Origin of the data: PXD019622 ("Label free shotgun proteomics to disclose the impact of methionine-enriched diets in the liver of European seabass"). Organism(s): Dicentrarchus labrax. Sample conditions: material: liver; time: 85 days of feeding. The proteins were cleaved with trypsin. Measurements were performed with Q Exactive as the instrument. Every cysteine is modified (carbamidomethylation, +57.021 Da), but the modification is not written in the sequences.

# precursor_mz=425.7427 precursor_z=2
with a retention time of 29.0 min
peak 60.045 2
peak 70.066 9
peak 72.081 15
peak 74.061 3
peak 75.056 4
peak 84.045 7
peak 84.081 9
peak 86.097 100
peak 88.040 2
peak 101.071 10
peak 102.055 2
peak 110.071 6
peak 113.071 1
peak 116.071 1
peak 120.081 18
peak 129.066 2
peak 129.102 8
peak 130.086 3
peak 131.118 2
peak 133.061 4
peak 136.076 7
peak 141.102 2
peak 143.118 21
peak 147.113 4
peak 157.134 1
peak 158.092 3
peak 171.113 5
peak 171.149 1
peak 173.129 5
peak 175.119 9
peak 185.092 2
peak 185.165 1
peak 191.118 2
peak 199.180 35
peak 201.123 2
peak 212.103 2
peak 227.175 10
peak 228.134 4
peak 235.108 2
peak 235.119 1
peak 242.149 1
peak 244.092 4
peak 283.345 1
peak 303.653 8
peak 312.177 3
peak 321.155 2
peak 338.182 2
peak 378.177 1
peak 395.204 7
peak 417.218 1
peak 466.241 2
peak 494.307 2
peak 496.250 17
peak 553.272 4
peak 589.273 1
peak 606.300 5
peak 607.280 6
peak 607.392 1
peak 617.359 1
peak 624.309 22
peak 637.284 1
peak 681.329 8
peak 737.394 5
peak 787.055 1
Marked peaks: 175.12 y1 | 338.18 y2 | 395.20 y3 | 496.25 y4 | 624.31 y5 | 737.39 y6 | 227.18 b2 | 158.09 y1-NH3 | 321.16 y2-NH3 | 378.18 y3-NH3 | 606.30 y5-H2O | 607.28 y5-NH3 | 303.65 y5-H2O 2+ | 199.18 a2 | 242.15 internal-LQ | 74.06 T immonium | 84.05 Q-NH3 immonium | 86.10 L/I immonium | 101.07 Q immonium | 136.08 Y immonium
Best candidate: LLQTGYR, 99%
Theoretical neutral mass: 849.4709 Da
Explained intensity: 60%
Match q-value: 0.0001
Species: Dicentrarchus labrax
Neutral mass: 849.471 Da
Residues the ladder does not order: none